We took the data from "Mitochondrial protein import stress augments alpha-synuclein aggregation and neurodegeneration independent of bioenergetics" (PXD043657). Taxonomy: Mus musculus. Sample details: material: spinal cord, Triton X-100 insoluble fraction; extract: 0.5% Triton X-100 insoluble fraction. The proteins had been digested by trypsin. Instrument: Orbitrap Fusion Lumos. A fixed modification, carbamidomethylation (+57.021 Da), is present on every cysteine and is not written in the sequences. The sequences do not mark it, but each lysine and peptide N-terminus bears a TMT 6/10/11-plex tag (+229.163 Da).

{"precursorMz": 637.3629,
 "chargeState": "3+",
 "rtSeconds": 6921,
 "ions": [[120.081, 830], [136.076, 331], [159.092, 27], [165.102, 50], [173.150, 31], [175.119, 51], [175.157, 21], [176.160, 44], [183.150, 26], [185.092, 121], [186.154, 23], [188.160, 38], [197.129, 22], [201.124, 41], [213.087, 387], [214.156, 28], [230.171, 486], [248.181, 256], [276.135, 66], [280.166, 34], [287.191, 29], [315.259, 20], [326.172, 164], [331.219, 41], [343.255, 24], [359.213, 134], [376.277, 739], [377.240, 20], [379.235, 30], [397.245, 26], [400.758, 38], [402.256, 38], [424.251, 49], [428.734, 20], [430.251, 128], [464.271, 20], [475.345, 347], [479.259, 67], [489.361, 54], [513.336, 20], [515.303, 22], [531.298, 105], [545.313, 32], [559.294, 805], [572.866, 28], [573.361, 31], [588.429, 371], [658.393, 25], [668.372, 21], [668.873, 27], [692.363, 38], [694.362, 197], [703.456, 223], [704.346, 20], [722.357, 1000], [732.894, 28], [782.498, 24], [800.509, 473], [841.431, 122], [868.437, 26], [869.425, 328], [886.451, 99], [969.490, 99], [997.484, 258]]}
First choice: EAEYFQLPDLVK, probability 0.99
Modified residues: only the fixed ones | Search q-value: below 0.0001 | Protein match: BTB/POZ domain-containing protein KCTD16 (Kctd16, Q5DTY9) | Position in protein: 109-120 | Species: Mus musculus | Measured neutral mass: 1909.067 Da | Residues the ladder does not order: none
Fragment annotation: 376.28 y1, 475.35 y2, 588.43 y3, 703.46 y4, 800.51 y5, 400.76 y5^2, 359.21 b1, 430.25 b2, 559.29 b3, 722.36 b4, 869.43 b5, 997.48 b6, 782.50 y5-18, 704.35 b4-18, 331.22 a1, 402.26 a2, 531.30 a3, 694.36 a4, 841.43 a5, 969.49 a6, 185.09 internal PD-28, 213.09 internal PD, 276.14 internal FQ, 326.17 internal LPD, 120.08 F immonium, 136.08 Y immonium, 230.17 cleaved tag